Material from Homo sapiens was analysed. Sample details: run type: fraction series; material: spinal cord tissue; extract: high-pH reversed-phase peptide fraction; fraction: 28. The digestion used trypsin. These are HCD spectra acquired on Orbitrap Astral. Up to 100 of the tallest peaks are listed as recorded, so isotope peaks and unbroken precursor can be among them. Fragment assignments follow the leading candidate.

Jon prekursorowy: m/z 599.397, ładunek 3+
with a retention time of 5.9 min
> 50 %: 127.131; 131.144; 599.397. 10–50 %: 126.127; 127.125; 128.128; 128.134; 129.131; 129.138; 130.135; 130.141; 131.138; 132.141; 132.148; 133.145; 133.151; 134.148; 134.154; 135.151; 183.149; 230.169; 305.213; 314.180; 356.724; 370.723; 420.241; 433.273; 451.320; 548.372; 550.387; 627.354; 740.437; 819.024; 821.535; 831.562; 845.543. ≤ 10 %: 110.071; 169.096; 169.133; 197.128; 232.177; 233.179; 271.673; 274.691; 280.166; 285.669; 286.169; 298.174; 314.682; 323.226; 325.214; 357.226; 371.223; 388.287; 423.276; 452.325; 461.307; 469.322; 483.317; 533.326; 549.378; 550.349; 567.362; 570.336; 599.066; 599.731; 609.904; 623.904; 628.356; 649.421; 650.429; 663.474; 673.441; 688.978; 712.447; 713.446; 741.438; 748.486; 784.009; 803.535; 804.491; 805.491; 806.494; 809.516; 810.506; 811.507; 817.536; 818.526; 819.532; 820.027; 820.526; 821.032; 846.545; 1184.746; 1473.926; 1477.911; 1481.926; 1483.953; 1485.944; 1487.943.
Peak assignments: 126.127 is tag reporter; 127.125 is tag reporter; 127.131 is tag reporter; 128.128 is tag reporter; 128.134 is tag reporter; 129.131 is tag reporter; 129.138 is tag reporter; 130.135 is tag reporter; 130.141 is tag reporter; 131.138 is tag reporter; 131.144 is tag reporter; 132.141 is tag reporter; 132.148 is tag reporter; 133.145 is tag reporter; 133.151 is tag reporter; 134.148 is tag reporter; 134.154 is tag reporter; 135.151 is tag reporter; 305.213 is cleaved tag; 420.241 is b1; 451.320 is y1; 452.325 is y1 isotope; 483.317 is b3^2+; 533.326 is b2; 550.387 is y2; 567.362 is b5^2+; 599.397 is precursor^3+; 599.731 is precursor^3+ isotope; 623.904 is b6^2+; 663.474 is y3; 673.441 is b7^2+; 688.978 is y7^2+; 831.562 is y5
ID: [+304.2071]-DLK[+304.2071]PAIVK[+304.2071] (99%)
Mods: a TMTpro tag on the N-terminus, a TMTpro tag on K3 and a TMTpro tag on K8; Chemical formula: C65[13C]21H149N13[15N]6O20; Bond coverage: 6 of 7; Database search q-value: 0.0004; Precursor neutral mass: 1795.169 Da; Residues whose order the peaks leave open: P4-A5